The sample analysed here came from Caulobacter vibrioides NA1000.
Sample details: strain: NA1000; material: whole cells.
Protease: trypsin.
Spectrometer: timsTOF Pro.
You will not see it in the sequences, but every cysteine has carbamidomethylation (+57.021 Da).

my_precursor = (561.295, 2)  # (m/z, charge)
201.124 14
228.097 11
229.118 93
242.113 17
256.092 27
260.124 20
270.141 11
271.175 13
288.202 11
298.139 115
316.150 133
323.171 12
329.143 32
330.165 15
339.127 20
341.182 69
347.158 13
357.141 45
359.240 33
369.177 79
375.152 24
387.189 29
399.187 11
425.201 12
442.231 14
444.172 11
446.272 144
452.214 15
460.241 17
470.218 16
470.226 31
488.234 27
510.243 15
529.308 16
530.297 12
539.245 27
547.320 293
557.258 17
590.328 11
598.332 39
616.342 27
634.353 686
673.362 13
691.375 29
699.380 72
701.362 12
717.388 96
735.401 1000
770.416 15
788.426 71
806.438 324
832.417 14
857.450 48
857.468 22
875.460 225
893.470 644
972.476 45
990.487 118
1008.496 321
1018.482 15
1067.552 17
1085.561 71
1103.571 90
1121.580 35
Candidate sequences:
#1 LDSATSTSALR [0.99]
Mods: none
Elemental formula: C45H80N14O19
Calculated monoisotopic mass: 1120.5724 Da
Bond coverage: 9 of 10
Measured neutral mass: 1120.575 Da
Order not fixed by the main ion series: L10-R11
Annotation:
201.124 14 a2+
228.097 11 none
229.118 93 b2+
242.113 17 int(SAT-H2O)
256.092 27 none
260.124 20 int(SAT)
270.141 11 none
271.175 13 y2-NH3+
288.202 11 y2+
298.139 115 b3-H2O+
316.150 133 b3+
323.171 12 none
329.143 32 none
330.165 15 none
339.127 20 none
341.182 69 none
347.158 13 int(SATS)
357.141 45 none
359.240 33 y3+
369.177 79 b4-H2O+
375.152 24 int(DSAT)
387.189 29 b4+
399.187 11 none
425.201 12 none
442.231 14 none
444.172 11 none
446.272 144 y4+
452.214 15 none
460.241 17 a5+
470.218 16 none
470.226 31 b5-H2O+
488.234 27 b5+
510.243 15 none
529.308 16 y5-H2O+
530.297 12 y5-NH3+
539.245 27 none
547.320 293 y5+
557.258 17 b6-H2O+
590.328 11 none
598.332 39 none
616.342 27 y6-H2O+
634.353 686 y6+
673.362 13 none
691.375 29 none
699.380 72 none
701.362 12 none
717.388 96 y7-H2O+
735.401 1000 y7+
770.416 15 none
788.426 71 y8-H2O+
806.438 324 y8+
832.417 14 none
857.450 48 none
857.468 22 none
875.460 225 y9-H2O+
893.470 644 y9+
972.476 45 none
990.487 118 y10-H2O+
1008.496 321 y10+
1018.482 15 none
1067.552 17 none
1085.561 71 none
1103.571 90 none
1121.580 35 p+